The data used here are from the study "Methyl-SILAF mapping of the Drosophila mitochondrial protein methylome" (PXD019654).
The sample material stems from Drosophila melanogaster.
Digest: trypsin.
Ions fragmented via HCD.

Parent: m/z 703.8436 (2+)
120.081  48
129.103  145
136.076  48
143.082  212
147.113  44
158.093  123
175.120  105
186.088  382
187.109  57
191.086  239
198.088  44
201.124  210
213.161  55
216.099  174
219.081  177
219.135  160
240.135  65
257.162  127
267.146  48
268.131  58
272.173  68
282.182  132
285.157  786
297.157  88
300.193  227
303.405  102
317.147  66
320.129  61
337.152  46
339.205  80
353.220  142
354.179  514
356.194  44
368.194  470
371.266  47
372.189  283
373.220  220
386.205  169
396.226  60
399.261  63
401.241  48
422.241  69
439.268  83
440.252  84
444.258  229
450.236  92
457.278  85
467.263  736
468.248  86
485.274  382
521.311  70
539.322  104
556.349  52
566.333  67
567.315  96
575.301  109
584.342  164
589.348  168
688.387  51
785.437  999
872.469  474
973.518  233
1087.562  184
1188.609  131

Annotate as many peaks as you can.
175.12  y1+
373.22  y3+
444.26  y4+
575.30  y5+
688.39  y6+
785.44  y7+
872.47  y8+
973.52  y9+
1087.56  y10+
1188.61  y11+
219.08  b2+
320.13  b3+
158.09  y1-NH3+
356.19  y3-NH3+
191.09  a2+
317.15  internal TNT

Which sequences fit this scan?
SMTNTSPLMAPTR [99%]

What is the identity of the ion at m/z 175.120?
What appears at m/z 175.120 is y1+, namely the last residue (R), charge 1+.

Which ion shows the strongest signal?
The signal at m/z 785.437 corresponds to y7+, namely the last 7 residues (PLMAPTR), charge 1+.

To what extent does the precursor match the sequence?
Calculated m/z 703.8420 implies an error of +2.3 ppm.